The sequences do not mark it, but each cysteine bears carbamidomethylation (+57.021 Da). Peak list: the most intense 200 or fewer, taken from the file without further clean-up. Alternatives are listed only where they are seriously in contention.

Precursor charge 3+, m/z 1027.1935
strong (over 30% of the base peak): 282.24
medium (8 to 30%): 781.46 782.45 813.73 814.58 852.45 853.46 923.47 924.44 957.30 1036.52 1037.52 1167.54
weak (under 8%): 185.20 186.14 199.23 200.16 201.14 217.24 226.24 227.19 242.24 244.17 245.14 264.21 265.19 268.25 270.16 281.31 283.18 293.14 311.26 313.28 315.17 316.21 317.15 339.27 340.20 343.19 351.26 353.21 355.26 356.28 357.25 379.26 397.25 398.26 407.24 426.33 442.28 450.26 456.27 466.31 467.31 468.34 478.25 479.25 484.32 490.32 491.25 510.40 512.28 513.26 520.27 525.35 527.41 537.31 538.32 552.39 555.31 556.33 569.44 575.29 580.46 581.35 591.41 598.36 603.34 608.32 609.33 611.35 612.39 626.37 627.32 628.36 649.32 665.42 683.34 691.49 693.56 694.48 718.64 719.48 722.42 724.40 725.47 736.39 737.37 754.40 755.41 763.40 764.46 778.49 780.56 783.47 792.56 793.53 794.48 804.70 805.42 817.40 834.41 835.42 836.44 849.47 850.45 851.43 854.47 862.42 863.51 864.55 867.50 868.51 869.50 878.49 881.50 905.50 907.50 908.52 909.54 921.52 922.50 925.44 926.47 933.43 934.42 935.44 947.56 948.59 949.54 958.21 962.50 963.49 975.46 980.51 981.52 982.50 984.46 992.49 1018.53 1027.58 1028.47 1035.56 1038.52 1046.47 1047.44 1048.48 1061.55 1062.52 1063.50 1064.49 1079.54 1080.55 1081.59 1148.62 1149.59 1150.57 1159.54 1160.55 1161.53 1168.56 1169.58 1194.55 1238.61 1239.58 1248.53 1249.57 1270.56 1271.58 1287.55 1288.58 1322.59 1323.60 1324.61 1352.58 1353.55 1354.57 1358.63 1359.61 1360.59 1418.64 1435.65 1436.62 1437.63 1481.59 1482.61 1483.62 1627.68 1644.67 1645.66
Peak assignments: 185.20 is y1, 282.24 is y2, 397.25 is y3, 512.28 is y4, 611.35 is y5, 724.40 is y6, 781.46 is y7, 852.45 is y8, 923.47 is y9, 1036.52 is y10, 1167.54 is y11, 1238.61 is y12, 555.31 is b6, 626.37 is b7, 754.40 is b8, 867.50 is b9, 980.51 is b10, 957.30 is b18++, 264.21 is y2-H2O, 379.26 is y3-H2O, 764.46 is y7-NH3, 834.41 is y8-H2O, 1149.59 is y11-H2O, 270.16 is b3-H2O, 537.31 is b6-H2O, 538.32 is b6-H2O M+1, 556.33 is b6 M+1, 612.39 is y5 M+1, 627.32 is b7 M+1, 725.47 is y6 M+1, 782.45 is y7 M+1, 853.46 is y8 M+1, 868.51 is b9 M+1, 924.44 is y9 M+1, 981.52 is b10 M+1, 1037.52 is y10 M+1, 1150.57 is y11-H2O M+1, 1168.56 is y11 M+1, 1239.58 is y12 M+1
Candidates, best first:
- ASEPGLAQLLVDQIYENAMIAAGLVDDPR[Label:13C(6)15N(4)]	secure, 99%
Calculated mass: 3078.5571 Da; Matched intensity: 48%; Taxon: Homo sapiens; Precursor neutral mass: 3078.559 Da; Order not shown by the fragments: A1-L6, V11-N17

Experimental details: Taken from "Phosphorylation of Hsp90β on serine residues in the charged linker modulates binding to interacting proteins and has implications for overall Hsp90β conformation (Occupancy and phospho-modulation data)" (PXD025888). The analysed material came from Homo sapiens. Instrument: Orbitrap Fusion. The fragment scans are low resolution (about ±0.5 m/z).